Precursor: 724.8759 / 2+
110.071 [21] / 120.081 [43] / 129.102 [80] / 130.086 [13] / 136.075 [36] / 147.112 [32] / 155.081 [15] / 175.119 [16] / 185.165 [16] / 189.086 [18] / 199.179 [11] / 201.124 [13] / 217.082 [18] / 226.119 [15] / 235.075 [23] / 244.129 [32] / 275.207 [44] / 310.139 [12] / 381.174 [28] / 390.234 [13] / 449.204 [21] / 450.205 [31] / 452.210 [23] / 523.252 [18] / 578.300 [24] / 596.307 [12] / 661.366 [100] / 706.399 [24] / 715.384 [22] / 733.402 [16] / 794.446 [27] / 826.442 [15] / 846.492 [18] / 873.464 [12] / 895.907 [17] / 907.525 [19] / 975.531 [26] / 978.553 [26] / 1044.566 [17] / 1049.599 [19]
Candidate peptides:
#1 SETGVELTVELSGK | 0.90
Modifications: none
Error: -2.3 ppm
Backbone bonds with an ion: 5 of 13
Stretches of unproven order: S1-E2, T3-V5, T8-G13
Peak identities:
- 129.102: y1-H2O
- 147.112: y1
- 975.531: y9
- 846.492: y8
- 189.086: a2
- 217.082: b2
- 733.402: y7
- 130.086: y1-NH3

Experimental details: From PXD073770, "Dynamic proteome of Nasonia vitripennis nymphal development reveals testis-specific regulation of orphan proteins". The origin of the sample is Nasonia vitripennis. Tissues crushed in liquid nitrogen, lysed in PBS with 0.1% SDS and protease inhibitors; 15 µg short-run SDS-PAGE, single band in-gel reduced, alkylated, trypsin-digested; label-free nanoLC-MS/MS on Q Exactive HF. The protease used was trypsin. Instrument: Q Exactive HF.